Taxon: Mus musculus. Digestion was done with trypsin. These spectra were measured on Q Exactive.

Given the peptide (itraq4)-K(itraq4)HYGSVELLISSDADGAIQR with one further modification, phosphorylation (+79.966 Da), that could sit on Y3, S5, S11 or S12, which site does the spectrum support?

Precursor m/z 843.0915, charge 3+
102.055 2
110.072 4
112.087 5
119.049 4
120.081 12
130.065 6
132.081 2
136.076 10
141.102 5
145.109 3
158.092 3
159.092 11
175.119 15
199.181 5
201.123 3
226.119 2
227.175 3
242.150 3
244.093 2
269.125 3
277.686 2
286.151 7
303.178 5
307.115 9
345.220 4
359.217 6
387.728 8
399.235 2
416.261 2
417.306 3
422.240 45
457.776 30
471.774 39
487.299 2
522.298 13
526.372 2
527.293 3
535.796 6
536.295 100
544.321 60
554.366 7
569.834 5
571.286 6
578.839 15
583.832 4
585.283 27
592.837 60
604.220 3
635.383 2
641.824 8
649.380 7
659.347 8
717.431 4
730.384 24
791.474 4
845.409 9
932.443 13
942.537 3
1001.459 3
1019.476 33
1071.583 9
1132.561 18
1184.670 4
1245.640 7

The residue carrying it is S5: (itraq4)-K(itraq4)HYGS(ph)VELLISSDADGAIQR. S5 accounts for b3^2 at 359.217, b4^2 at 387.728 and b3 at 717.431, which Y3 cannot do. The fragment evidence, b7^2 at 585.283, y10 at 1019.476 and y11 at 1132.561, agrees with S5 but not with S11. When tested against b7^2 at 585.283, y10 at 1019.476 and y11 at 1132.561, the placement at S5 holds and the placement at S12 does not.

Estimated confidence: high
Fragment annotation: 102.055: imm. E | 110.072: imm. H | 112.087: imm. R-NH3 | 136.076: imm. Y | 145.109: whole tag | 158.092: y1-NH3 | 175.119: y1 | 199.181: int(LL-CO) | 201.123: int(IS) | 227.175: int(LL) | 242.150: int(IQ) | 244.093: int(ADG) | 277.686: b2^2 | 286.151: y2-NH3 | 303.178: y2 | 359.217: b3^2 | 387.728: b4^2 | 399.235: y3-NH3 | 416.261: y3 | 417.306: b1 | 422.240: b5-H3PO4^2 | 471.774: b6-H3PO4^2 | 487.299: y4 | 526.372: a2 | 527.293: y5-NH3 | 536.295: b7-H3PO4^2 | 544.321: y5 | 554.366: b2 | 585.283: b7^2 | 592.837: b8-H3PO4^2 | 641.824: b8^2 | 649.380: b9-H3PO4^2 | 659.347: y6 | 717.431: b3 | 730.384: y7 | 845.409: y8 | 932.443: y9 | 942.537: b6-H3PO4 | 1001.459: y10-H2O | 1019.476: y10 | 1071.583: b7-H3PO4 | 1132.561: y11 | 1184.670: b8-H3PO4 | 1245.640: y12